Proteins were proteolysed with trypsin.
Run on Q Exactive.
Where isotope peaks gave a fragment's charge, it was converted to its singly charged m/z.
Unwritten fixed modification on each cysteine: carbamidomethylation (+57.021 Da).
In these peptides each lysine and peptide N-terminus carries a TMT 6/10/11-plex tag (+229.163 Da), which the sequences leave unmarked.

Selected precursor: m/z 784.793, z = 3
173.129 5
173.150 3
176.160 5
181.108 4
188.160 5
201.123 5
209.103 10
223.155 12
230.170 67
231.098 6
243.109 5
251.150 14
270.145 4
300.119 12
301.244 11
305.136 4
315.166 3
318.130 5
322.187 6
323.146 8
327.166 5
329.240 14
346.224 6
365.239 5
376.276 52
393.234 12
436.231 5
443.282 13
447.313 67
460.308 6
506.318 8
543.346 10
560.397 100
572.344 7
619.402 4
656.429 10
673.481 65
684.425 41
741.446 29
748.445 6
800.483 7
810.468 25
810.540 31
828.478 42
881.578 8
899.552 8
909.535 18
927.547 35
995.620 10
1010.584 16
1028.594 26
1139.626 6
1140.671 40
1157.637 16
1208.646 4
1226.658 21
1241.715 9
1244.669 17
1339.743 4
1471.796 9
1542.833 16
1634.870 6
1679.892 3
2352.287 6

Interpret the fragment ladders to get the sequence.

The precursor ion (m/z 784.793, charge 3+) has a neutral mass of 2351.357 Da.

y series, reading in from the C-terminus, initial value water plus a proton (19.018):
y1 376.276: +357.258 = K(+229.16)
y2 447.313: +71.037 = A
y3 560.397: +113.084 = L/I
y4 673.481: +113.084 = L/I
y5 810.540: +137.059 = H
y6 881.578: +71.038 = A
y7 995.620: +114.042 = N
Between the last y ion and the whole peptide (MH+): 1356.74 = a gap that this step does not resolve

b series (read from the N-terminus; start 1.007, a proton):
b1 329.240: +328.233 = V with the terminal +229.16
b2 443.282: +114.042 = N
b4 684.425: +241.143 = tentatively L/I + Q, order unknown
b5 741.446: +57.021 = G
b6 828.478: +87.032 = S
b7 927.547: +99.069 = V
b8 1028.594: +101.047 = T
b9 1157.637: +129.043 = E
b10 1244.669: +87.032 = S
b12 1471.796: +227.127 = tentatively A + R, or L/I + N, or Q + V, order unknown
b13 1542.833: +71.037 = A
b14 1679.892: +137.059 = H

The complement of y 995.620 lies 113.08 from b 1244.669: L/I

Reading, N- to C-terminus: VN[gap 241.143]GSVTESLNAHLLAK (unresolved stretches are given as masses). Any L could be I.

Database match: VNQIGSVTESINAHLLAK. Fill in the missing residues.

241.143: QI, 241.143 by calculation
The peptide's calculated mass is 2351.358 Da.

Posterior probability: 99%
Identified fragments:
173.13	internal VT-CO
181.11	internal AH-CO
201.12	internal VT
209.10	internal AH
223.16	internal HL-CO
230.17	whole tag
231.10	internal TE
243.11	internal NQ
251.15	internal HL
300.12	internal TES-H2O
301.24	a1
315.17	internal SIN
318.13	internal TES
322.19	internal AHL
323.15	internal NAH
329.24	b1
376.28	y1
436.23	internal INAH
443.28	b2
447.31	y2
543.35	a3
560.40	y3
656.43	a4
673.48	y4
684.43	b4
741.45	b5
800.48	a6
810.47	b6-H2O
810.54	y5
828.48	b6
881.58	y6
899.55	a7
909.54	b7-H2O
927.55	b7
995.62	y7
1010.58	b8-H2O
1028.59	b8
1139.63	b9-H2O
1157.64	b9
1226.66	b10-H2O
1244.67	b10
1339.74	b11-H2O
1471.80	b12
1542.83	b13
1679.89	b14